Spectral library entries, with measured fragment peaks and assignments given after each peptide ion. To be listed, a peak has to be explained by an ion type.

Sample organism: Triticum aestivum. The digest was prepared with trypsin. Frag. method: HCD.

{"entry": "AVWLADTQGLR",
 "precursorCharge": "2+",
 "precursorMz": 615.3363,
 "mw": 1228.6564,
 "peak_list": {"143.118": [33, "a2"], "159.092": [100, "W immonium"], "171.113": [14, "b2"], "175.120": [43, "y1"], "357.192": [18, "b3"], "574.333": [27, "y5"], "689.360": [27, "y6"], "760.397": [78, "y7"], "873.483": [42, "y8"], "1059.566": [19, "y9"]}}
ID confidence: 0.98

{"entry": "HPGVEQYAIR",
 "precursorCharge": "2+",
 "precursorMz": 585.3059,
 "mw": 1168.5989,
 "peak_list": {"110.071": [100, "H immonium"], "136.076": [14, "Y immonium"], "155.082": [16, "internal-PG"], "175.119": [26, "y1"], "235.120": [48, "b2"], "254.151": [4, "internal-PGV"], "274.131": [14, "b3-H2O"], "516.778": [20, "y9(2+)"], "522.310": [5, "y4"], "576.303": [69, "parent-H2O(2+)"], "650.364": [12, "y5"], "779.406": [15, "y6"], "864.402": [5, "b8-H2O"], "878.476": [14, "y7"], "935.496": [54, "y8"], "1032.549": [49, "y9"]}}
ID confidence: 0.99